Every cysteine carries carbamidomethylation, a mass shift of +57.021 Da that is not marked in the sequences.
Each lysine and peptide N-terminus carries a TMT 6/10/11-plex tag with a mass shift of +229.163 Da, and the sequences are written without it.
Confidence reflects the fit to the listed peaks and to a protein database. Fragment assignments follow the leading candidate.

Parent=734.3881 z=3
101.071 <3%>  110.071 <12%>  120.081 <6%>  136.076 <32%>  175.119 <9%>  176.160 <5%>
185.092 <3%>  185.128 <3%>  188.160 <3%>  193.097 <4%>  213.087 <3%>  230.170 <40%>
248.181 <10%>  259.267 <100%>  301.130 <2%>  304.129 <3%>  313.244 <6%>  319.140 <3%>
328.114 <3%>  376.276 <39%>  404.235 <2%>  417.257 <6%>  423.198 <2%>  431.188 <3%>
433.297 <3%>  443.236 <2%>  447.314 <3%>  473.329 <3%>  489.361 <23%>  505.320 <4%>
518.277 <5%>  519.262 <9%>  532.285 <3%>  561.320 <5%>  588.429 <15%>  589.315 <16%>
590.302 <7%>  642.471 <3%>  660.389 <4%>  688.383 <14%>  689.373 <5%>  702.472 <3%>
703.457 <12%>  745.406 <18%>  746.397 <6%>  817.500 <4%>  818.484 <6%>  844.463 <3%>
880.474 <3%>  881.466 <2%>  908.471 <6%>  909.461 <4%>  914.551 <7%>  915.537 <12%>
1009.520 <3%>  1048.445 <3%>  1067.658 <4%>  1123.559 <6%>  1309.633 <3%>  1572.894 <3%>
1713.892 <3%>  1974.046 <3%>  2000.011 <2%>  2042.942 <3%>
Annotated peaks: 136.076 imm Y | 230.170 intact tag | 328.114 internal PDN(+0.98) | 376.276 y1 | 404.235 b2 | 489.361 y2 | 518.277 b3 | 561.320 a4 | 588.429 y3 | 589.315 b4 | 660.389 a5 | 688.383 b5 | 703.457 y4 | 745.406 b6 | 818.484 y5 | 880.474 a7 | 908.471 b7 | 915.537 y6 | 1009.520 b8 | 1123.559 b9
Potential peptides:
#1 SSNAVGYTNYPDN(+0.98)VIK	very strong, 98%
Calculated monoisotopic mass: 2200.1418 Da
Share of listed intensity explained: 49%
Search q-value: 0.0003
From protein: Pyruvate carboxylase (pyc, Q9KWU4)
Species: Bacillus subtilis
Order not fixed by the main ion series: S1-S2

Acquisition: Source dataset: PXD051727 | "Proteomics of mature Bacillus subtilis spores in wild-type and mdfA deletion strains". Source species: Bacillus subtilis PY79. Experimental condition: strain: PY79; material: mature spores; extract: high pH reversed-phase peptide fraction; fraction: 2. The protein sample was treated with trypsin for digestion. Analysis was carried out on Orbitrap Fusion.